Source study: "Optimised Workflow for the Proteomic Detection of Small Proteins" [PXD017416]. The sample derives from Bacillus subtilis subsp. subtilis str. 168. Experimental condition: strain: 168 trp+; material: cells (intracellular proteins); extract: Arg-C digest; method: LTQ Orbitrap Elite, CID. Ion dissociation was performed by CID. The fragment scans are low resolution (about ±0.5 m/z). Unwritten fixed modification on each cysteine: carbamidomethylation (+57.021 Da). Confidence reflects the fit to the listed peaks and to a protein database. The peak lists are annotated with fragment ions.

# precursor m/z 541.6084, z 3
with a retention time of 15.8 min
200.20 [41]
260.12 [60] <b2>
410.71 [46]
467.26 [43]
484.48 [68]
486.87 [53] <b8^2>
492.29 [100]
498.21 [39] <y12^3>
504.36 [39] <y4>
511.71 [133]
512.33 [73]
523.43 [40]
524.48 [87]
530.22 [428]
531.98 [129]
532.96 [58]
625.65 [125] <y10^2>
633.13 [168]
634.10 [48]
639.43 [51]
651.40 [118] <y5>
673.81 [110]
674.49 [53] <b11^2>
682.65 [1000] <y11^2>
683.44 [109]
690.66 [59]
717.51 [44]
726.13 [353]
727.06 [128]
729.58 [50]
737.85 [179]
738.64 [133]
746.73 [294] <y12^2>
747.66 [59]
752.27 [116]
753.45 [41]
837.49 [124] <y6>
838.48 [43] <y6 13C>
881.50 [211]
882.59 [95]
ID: MQNGKVKWFNNEK
Confidence: confident, 99%
PTMs: none | Formula: C72H111N21O20S | Mass error: -0.1 ppm | Explained intensity: 38% | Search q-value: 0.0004 | From protein: Cold shock protein CspD (cspD, P51777) | Position in protein: 1-13 | Species: Bacillus subtilis | Measured neutral mass: 1621.803 Da | Stretches of unproven order: G4-K7, E12-K13